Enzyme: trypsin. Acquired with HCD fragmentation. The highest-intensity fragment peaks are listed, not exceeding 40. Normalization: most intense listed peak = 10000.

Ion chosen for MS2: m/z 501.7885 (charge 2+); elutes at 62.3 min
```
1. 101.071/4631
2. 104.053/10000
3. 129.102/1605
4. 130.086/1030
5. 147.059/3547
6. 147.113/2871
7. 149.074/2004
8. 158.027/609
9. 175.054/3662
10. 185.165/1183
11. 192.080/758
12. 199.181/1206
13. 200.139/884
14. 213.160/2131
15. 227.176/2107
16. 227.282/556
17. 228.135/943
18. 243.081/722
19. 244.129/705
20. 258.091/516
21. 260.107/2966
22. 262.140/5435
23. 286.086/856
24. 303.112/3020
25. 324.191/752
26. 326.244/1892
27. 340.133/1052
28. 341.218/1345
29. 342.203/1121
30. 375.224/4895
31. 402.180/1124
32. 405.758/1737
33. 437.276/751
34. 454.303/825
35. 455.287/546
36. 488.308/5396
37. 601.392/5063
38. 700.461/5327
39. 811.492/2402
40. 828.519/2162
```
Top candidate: [Carbamyl]-MQVILLDK 90%
Modified residues: carbamylation on the N-terminus
Theoretical neutral mass: 1001.5580 Da
Bond coverage: 7 of 7
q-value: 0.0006
Residues the ladder does not order: none
Ion assignments: {"101.07": "immonium Q", "104.05": "immonium M", "129.10": "y(1)-H2O", "130.09": "y(1)-NH3", "147.06": "a(1)", "147.11": "y(1)", "175.05": "b(1)", "185.17": "internal-VI-CO", "199.18": "internal-IL-CO", "200.14": "internal-QV-CO", "213.16": "internal-VI", "227.18": "internal-IL", "228.14": "internal-QV", "244.13": "y(2)-H2O", "262.14": "y(2)", "286.09": "b(2)-NH3", "303.11": "b(2)", "326.24": "internal-VIL", "341.22": "internal-QVI", "342.20": "internal-LLD", "375.22": "y(3)", "402.18": "b(3)", "405.76": "y(7)-H2O++", "454.30": "internal-QVIL", "455.29": "internal-ILLD", "488.31": "y(4)", "601.39": "y(5)", "700.46": "y(6)", "811.49": "y(7)-NH3", "828.52": "y(7)"}